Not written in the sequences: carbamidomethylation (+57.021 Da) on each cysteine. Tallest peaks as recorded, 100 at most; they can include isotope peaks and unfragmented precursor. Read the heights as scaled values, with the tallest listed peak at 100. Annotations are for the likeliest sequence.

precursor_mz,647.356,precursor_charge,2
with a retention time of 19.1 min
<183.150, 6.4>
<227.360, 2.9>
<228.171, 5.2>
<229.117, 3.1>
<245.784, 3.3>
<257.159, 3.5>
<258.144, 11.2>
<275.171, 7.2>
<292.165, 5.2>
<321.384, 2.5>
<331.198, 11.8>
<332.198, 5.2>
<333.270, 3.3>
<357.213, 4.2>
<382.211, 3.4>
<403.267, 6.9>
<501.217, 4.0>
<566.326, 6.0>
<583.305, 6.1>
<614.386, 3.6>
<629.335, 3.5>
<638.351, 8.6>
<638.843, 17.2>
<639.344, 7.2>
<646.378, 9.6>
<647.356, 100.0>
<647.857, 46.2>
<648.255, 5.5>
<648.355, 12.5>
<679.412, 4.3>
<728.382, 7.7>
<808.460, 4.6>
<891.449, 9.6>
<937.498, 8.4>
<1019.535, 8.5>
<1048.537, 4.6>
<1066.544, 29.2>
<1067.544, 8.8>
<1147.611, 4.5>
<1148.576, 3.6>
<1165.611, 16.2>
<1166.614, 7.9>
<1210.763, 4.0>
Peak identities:
m/z 275.171: y2 +QK
m/z 403.267: y3 +K
m/z 566.326: y4 +Y
m/z 679.412: y5 +I
m/z 808.460: y6 +E
m/z 937.498: y7 +E
m/z 1066.544: y8 +E
m/z 1165.611: y9 +V
m/z 583.305: y9^2+
m/z 228.171: b2 +KV
m/z 357.213: b3 +E
m/z 728.382: b6 +EEI
m/z 891.449: b7 +Y
m/z 1019.535: b8 +K
m/z 1147.611: b9 +Q
m/z 257.159: y2-H2O
m/z 258.144: y2-NH3
m/z 1048.537: y8-H2O
m/z 1148.576: y9-NH3
m/z 638.351: parent-H2O^2+
m/z 638.843: parent-NH3^2+
m/z 647.356: parent^2+
m/z 229.117: internal VE
m/z 292.165: internal YK
m/z 501.217: internal EEEI
m/z 639.344: parent-NH3^2+ isotope
m/z 647.857: parent^2+ isotope
m/z 648.355: parent^2+ 2nd isotope
m/z 1067.544: y8 isotope
m/z 1166.614: y9 isotope
Rank 1: KVEEEIYKQK (very high)
Modified residues: none; Elemental formula: C58H96N14O19; Theoretical neutral mass: 1292.6976 Da; Intensity explained: 85%; Cleavages seen: 9 of 9; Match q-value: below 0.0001; Protein match: citrate synthase (unknown stereospecificity) (gltA, O66541); Protein positions: 172-181; Order not shown by the fragments: none

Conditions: In terms of species, the sample is from Aquifex aeolicus. Protease used: trypsin. For these measurements the instrument was Q Exactive and fragmentation was done by HCD.